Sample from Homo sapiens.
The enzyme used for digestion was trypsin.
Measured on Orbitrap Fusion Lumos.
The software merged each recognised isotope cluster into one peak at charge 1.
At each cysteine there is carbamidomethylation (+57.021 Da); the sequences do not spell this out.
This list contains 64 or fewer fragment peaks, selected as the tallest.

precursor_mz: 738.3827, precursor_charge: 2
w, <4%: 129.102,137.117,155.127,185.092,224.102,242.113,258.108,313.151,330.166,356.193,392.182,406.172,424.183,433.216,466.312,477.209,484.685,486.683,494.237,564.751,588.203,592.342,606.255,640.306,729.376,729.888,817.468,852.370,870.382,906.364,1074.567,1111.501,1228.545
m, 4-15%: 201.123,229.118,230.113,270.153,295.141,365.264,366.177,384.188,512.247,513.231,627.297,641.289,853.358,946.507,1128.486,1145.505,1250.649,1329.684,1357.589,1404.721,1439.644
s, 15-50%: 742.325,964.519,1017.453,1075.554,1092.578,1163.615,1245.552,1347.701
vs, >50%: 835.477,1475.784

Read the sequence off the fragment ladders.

Precursor (2+) at m/z 738.3827: neutral mass 1474.751 Da.

y ladder from the C-terminus, baseline water + proton = 19.018:
y1 155.127: +136.109 = K(+8.01)
y3 365.264: +210.137 = possibly L/I + P (order not shown)
y4 466.312: +101.048 = T
y 835.477: +369.165 = residues left unassigned
y 964.519: +129.042 = E
y 1092.578: +128.059 = Q
y 1163.615: +71.037 = A
y 1250.649: +87.034 = S
y 1347.701: +97.052 = P
y 1404.721: +57.020 = G
From the last y ion to the intact peptide (MH+): 71.04 = A

Start at 1.007 (a proton) and follow the b series from the N-terminus:
b 313.151: +312.144 = residues left unassigned
b 384.188: +71.037 = A
b 512.247: +128.059 = Q
b 641.289: +129.042 = E
b 1111.501: +470.212 = residues left unassigned
The gap from the last b ion to the whole peptide (MH+, less water) is 346.25, which corresponds to residues left unassigned

Result: AGPSAQE[369.165 Da]T[210.137 Da]K(+8.01), incomplete where a mass is shown.

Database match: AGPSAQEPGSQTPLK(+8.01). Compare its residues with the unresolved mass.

PGSQ weighs 369.165, for the gap of 369.165.
PL weighs 210.137, for the gap of 210.137.
Its calculated mass is 1474.751 Da, and the precursor gives 1474.751.

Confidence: 99%
Peak assignments: 155.127 is y1; 365.264 is y3; 466.312 is y4; 835.477 is y8; 964.519 is y9; 1092.578 is y10; 1163.615 is y11; 1250.649 is y12; 1347.701 is y13; 1404.721 is y14; 313.151 is b4; 384.188 is b5; 512.247 is b6; 641.289 is b7; 1111.501 is b12; 137.117 is y1-H2O; 817.468 is y8-H2O; 946.507 is y9-H2O; 1074.567 is y10-H2O; 1075.554 is y10-NH3; 1329.684 is y13-H2O; 295.141 is b4-H2O; 366.177 is b5-H2O; 494.237 is b6-H2O; 356.193 is a5; 729.376 is p-H2O 2+; 185.092 is PS internal; 224.102 is GPS-H2O internal; 230.113 is QT internal; 242.113 is GPS internal; 258.108 is QE internal; 513.231 is PSAQE internal